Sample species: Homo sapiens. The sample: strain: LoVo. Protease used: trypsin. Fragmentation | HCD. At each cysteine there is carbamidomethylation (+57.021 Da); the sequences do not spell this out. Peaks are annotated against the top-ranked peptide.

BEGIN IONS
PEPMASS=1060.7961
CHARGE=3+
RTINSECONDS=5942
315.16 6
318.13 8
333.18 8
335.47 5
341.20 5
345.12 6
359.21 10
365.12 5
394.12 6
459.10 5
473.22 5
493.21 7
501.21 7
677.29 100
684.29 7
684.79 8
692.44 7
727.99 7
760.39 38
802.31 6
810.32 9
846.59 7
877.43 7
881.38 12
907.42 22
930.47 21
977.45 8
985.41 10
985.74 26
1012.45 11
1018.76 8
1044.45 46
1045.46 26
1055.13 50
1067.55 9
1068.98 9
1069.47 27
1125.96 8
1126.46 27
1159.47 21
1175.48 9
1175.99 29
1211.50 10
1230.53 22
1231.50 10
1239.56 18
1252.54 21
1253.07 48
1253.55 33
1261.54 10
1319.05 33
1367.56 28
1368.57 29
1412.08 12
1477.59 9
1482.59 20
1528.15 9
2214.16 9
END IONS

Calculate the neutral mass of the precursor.
By the relation M = (m/z − 1.00728) × 3, M is 3179.366 Da.

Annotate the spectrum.
y3-18 (315.16), internal-MW (318.13), y3 (333.18), b3-18 (341.20), internal-PSC (345.12), b3 (359.21), internal-WNTA (473.22), y4 (493.21), internal-HSEF (501.21), y6 (677.29), y12^2 (684.29), y12^2 M+1 (684.79), b6 (760.39), y14^2 (810.32), y8 (881.38), b15^2 (907.42), b8 (930.47), y9 (1044.45), precursor-17^3 (1055.13), b9 (1067.55), b18^2 (1068.98), y19^2 (1125.96), y10 (1159.47), y20^2 (1175.48), y11 (1230.53), b21^2 (1252.54), y22^2 (1261.54), y12 (1367.56), y12 M+1 (1368.57), y13 (1482.59)

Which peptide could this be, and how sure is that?
KVMWNTAVHSEFMHDHADYGFPSCEGK
Estimated confidence: high
Next best: none in contention

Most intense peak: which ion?
At m/z 677.29: y6, corresponding to the last 6 residues (PSCEGK), charge 1+.